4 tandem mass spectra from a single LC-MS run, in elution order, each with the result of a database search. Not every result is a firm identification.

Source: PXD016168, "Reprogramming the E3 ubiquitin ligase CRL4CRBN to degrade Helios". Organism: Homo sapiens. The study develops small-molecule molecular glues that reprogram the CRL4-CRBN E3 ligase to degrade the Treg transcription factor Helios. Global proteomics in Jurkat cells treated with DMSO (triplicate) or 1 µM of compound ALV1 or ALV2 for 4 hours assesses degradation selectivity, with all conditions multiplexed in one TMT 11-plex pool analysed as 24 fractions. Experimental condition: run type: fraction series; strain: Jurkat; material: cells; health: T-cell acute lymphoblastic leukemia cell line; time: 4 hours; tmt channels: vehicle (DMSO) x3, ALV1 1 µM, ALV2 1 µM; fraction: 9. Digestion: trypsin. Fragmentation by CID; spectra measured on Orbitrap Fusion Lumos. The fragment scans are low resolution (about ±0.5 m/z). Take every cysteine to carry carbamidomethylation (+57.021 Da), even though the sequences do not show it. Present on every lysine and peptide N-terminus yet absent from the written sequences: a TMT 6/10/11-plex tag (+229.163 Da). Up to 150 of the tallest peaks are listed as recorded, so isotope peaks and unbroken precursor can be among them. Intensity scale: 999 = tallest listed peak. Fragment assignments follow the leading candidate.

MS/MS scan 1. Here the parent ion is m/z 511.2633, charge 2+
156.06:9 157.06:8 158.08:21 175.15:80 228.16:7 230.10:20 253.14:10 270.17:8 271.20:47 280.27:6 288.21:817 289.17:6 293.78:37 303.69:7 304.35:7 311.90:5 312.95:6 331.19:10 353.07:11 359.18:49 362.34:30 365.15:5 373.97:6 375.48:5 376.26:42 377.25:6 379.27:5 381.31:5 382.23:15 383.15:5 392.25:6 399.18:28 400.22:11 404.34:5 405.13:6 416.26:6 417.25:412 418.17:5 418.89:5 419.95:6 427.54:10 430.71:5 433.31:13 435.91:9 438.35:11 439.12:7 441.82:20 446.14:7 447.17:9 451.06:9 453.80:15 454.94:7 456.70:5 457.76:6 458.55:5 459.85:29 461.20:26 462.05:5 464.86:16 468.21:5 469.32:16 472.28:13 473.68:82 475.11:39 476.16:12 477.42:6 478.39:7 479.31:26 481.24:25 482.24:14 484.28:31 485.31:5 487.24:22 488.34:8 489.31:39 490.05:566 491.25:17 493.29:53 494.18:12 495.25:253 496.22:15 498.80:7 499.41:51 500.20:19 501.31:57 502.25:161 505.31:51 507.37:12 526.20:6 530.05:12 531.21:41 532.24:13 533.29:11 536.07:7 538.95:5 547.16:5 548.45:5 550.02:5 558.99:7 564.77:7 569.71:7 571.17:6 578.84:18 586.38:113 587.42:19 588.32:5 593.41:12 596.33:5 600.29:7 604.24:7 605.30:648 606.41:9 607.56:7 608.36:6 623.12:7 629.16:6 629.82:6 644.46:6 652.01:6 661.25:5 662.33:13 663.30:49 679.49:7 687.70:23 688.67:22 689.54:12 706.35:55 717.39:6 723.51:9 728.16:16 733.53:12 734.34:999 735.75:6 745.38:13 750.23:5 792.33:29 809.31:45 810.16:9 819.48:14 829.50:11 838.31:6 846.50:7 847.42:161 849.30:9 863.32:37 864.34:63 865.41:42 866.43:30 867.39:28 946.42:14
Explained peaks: none
Proposed peptide: not identified

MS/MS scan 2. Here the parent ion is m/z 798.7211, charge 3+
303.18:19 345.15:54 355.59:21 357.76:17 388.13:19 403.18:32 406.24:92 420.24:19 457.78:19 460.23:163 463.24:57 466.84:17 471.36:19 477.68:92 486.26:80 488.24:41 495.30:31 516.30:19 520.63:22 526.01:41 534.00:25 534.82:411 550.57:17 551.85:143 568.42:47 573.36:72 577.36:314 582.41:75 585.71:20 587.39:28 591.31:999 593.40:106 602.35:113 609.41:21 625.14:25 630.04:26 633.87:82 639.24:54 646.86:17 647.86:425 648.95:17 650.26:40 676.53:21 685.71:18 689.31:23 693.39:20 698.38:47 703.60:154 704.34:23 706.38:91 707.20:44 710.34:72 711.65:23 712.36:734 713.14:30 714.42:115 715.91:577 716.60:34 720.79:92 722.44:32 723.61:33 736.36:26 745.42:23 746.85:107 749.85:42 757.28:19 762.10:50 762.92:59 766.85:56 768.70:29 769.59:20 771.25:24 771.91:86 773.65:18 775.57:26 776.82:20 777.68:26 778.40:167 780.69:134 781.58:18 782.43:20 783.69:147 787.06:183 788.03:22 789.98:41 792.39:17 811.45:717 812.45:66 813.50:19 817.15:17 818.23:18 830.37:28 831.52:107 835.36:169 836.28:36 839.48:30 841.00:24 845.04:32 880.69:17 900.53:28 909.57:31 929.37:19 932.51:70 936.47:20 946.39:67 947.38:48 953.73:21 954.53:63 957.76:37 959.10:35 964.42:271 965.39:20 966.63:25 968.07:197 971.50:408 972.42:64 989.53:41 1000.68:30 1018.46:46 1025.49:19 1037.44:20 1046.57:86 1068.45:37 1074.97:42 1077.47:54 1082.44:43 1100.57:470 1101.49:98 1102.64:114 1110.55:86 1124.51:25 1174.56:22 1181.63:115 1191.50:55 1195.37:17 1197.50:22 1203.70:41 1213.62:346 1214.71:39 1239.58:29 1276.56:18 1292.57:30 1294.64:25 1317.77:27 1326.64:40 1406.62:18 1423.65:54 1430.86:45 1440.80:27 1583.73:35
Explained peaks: none
Proposed peptide: no reliable match

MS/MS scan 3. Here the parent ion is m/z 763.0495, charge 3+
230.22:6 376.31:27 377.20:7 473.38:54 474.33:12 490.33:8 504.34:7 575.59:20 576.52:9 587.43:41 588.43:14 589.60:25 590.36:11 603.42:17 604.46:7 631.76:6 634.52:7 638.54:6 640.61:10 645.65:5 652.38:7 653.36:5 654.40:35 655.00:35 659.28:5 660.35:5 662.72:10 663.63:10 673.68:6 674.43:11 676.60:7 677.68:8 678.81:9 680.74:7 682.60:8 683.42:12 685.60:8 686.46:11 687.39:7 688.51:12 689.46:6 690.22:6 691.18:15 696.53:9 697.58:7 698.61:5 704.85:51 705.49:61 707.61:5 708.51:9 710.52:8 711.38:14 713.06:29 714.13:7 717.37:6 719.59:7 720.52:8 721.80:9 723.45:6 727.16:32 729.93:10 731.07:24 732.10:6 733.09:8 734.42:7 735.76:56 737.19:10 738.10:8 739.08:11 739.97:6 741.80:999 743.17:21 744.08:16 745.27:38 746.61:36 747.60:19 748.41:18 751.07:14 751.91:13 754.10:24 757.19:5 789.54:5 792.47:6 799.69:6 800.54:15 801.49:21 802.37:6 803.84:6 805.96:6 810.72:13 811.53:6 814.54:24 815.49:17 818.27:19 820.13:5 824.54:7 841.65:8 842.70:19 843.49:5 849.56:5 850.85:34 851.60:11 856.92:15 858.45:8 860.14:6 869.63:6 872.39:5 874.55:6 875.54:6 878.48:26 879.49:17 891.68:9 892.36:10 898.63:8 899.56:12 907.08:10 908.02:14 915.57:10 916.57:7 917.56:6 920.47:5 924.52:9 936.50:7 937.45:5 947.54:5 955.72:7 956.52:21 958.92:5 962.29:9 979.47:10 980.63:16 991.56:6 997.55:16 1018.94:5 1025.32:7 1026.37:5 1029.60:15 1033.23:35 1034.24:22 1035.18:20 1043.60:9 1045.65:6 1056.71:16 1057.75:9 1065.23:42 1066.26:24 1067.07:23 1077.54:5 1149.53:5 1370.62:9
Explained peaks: none
Proposed peptide: no reliable match

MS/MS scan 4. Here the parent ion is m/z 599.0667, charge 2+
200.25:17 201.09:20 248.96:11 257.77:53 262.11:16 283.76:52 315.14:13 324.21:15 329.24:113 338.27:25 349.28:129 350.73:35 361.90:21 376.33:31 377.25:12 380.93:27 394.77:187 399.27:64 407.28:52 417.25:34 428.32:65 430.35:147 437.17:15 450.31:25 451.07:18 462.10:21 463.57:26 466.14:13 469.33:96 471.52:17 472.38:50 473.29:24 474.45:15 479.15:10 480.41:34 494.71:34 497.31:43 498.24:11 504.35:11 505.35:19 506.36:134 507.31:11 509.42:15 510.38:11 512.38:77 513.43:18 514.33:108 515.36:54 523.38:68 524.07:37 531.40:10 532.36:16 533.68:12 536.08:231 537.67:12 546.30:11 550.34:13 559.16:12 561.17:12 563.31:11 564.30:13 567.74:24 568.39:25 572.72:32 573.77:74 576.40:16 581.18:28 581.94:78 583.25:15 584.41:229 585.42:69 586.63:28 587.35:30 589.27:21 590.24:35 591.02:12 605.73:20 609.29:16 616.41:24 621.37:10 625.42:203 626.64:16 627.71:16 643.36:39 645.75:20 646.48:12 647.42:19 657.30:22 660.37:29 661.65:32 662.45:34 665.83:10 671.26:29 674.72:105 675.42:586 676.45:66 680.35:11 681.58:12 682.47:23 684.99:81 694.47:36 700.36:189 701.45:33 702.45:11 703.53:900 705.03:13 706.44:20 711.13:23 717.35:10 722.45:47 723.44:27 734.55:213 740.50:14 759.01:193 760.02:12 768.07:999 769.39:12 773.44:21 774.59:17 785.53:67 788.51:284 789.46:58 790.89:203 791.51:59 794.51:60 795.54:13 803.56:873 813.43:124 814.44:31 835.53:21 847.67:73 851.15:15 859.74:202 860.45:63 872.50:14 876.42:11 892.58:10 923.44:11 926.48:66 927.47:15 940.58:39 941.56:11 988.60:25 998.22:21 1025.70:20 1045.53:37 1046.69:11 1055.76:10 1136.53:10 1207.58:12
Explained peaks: none
Proposed peptide: none found